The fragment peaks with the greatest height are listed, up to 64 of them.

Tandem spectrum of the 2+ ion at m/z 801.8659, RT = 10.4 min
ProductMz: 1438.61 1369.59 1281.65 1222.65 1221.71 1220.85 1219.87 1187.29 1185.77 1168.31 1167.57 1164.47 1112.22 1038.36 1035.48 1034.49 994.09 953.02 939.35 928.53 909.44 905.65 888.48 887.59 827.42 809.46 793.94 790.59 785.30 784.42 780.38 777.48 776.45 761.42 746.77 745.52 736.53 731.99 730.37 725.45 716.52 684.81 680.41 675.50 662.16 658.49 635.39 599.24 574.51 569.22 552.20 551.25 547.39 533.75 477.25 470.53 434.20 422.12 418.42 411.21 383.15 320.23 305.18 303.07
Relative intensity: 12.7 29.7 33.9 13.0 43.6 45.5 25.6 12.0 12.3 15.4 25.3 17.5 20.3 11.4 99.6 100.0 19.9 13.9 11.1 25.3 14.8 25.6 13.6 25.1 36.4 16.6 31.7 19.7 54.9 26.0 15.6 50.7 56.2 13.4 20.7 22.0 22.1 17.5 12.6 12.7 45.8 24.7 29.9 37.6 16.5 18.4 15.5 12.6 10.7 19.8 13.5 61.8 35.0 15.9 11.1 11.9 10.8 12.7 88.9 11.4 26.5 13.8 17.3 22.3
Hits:
#1 GGGGPGGEQ(+0.98)ETQELASK [firm]
Modified residues: deamidation on Q9; Chemical formula: C64H103N19O29; Error: +0.2 ppm; Share of listed intensity explained: 54%; Cleavages seen: 10 of 16; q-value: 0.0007; Measured neutral mass: 1601.717 Da
Annotation: 305.18 [y3], 418.42 [y4], 547.39 [y5], 675.50 [y6], 776.45 [y7], 905.65 [y8], 1034.49 [y9], 1220.85 [y11], 716.52 [y14++], 383.15 [b6], 569.22 [b8], 827.42 [b10], 928.53 [b11], 1369.59 [b15], 658.49 [y6-NH3], 887.59 [y8-H2O], 422.12 [b7-H2O], 551.25 [b8-H2O], 680.41 [b9-H2O], 809.46 [b10-H2O], 1038.36 [b12-H2O], 1167.57 [b13-H2O], 1281.65 [b14-NH3], 1438.61 [b16-H2O], 552.20 [b8-H2O iso1], 888.48 [y8-H2O iso1], 1221.71 [y11 iso1]

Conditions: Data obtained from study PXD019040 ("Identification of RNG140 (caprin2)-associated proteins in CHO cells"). The sample derives from Rattus norvegicus. Conditions of this sample: strain: CHO; material: cells; genotype: stable expression of RNG140-GFP; treatment: anti-GFP immunoprecipitation; extract: immunoprecipitate, in-gel trypsin digest. Enzyme: trypsin. The experiment used LTQ Orbitrap Elite as its mass spectrometer. Low-resolution MS/MS; allow 0.5 m/z on fragment masses.